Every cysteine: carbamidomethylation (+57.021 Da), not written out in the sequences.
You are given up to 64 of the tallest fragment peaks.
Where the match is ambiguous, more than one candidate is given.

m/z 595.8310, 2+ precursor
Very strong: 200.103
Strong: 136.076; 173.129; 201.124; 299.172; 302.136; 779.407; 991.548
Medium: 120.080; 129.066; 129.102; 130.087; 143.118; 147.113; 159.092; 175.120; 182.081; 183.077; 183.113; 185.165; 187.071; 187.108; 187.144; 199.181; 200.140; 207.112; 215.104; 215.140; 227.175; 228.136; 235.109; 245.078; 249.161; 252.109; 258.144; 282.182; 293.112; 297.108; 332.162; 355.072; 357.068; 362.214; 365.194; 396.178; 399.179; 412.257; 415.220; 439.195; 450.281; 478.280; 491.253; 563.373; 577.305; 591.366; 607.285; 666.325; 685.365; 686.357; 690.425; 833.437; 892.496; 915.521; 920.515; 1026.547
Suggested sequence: AQVIILNHPGE (0.99)
Calculated monoisotopic mass: 1189.6455 Da
Mass error: +1.6 ppm
Residues whose order the peaks leave open: A1-Q2, L6-N7, P9-E11
Peak annotations: 200.10 = b2 | 299.17 = b3 | 779.41 = y7 | 302.14 = y3 | 892.50 = y8 | 183.08 = b2-NH3 | 666.33 = y6 | 365.19 = internal LNH | 478.28 = internal ILNH | 439.20 = y4 | 187.07 = y2-H2O | 412.26 = b4

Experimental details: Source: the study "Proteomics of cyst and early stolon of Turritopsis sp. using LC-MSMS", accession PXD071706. Cleavage enzyme: trypsin. The instrument was LTQ Orbitrap, and the fragmentation method was HCD.